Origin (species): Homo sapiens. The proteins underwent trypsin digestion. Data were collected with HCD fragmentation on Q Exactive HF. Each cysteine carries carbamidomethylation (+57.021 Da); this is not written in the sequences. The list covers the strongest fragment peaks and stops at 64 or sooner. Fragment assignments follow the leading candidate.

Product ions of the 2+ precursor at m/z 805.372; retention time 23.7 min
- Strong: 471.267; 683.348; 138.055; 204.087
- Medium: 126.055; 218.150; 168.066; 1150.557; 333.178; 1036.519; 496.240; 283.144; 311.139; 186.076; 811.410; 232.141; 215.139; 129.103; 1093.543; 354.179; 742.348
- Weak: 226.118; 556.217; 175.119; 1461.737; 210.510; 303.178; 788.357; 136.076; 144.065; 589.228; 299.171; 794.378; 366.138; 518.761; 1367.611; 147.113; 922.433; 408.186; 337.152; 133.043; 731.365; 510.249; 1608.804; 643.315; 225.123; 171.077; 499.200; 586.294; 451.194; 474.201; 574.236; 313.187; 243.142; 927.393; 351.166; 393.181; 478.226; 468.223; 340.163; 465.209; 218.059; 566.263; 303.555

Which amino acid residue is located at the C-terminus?
Arginine, symbol R.

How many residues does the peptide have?
Number of residues: 16.

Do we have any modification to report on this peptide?
No modifications to list.

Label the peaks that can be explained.
175.119: y1; 232.141: y2; 303.178: y3; 471.267: y5; 586.294: y6; 683.348: y7; 811.410: y8; 1036.519: y10; 518.761: y10^2+; 1093.543: y11; 1150.557: y12; 1367.611: y14; 574.236: b6; 927.393: b9; 794.378: y8-NH3; 922.433: y9-NH3; 510.249: y10-NH3^2+; 225.123: b2-H2O; 499.200: b5-H2O; 556.217: b6-H2O; 215.139: a2; 218.059: GC internal; 226.118: PQ internal; 340.163: GGPQ internal; 354.179: PQQ internal; 133.043: immonium C(cam)

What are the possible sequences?
ELGCGGPQQPDPAAGR, probability 99%

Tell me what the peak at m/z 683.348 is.
At m/z 683.348 the ion is y7, which denotes the last 7 residues (PDPAAGR), charge 1+.

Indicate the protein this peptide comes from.
Soluble scavenger receptor cysteine-rich domain-containing protein SSC5D (SSC5D, A1L4H1), residues 507 to 522.

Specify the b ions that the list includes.
b6 and b9.